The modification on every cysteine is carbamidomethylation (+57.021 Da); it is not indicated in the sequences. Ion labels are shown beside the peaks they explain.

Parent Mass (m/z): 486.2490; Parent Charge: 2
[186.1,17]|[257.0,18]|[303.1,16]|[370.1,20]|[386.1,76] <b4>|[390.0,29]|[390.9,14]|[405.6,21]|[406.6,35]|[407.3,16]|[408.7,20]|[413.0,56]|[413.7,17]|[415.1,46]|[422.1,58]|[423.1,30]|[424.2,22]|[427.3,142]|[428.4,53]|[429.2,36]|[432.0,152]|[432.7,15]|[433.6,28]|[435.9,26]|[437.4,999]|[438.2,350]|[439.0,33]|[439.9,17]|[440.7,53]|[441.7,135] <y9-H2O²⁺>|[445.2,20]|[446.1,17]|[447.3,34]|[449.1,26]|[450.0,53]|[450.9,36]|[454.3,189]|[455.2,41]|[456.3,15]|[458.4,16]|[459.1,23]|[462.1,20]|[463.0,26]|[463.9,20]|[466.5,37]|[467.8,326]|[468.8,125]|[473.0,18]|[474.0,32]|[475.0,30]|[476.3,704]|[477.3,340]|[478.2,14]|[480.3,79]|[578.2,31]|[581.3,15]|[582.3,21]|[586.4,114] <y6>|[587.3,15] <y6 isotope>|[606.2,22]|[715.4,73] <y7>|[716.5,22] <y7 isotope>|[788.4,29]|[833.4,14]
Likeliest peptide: AGQEPSVGAR
Reliability: strong
Alternatives: none
Calculated monoisotopic mass: 970.4832 Da
Mass error: +0.2 ppm
Intensity explained: 8%
Bonds covered: 2 of 9
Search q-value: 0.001
Protein: FLYWCH-type zinc finger-containing protein 1 (Flywch1, Q8CI03)
Residues: 16-25
Observed mass: 970.483 Da
Stretches of unproven order: A1-Q3, P5-R10

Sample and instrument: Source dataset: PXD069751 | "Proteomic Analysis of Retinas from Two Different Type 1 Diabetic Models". Sampled organism(s): Mus musculus. Sample conditions: material: retina. Digestion of the proteins employed trypsin. MS instrument: Orbitrap Eclipse | fragmentation: CID. Fragment m/z values are accurate only to about 0.5.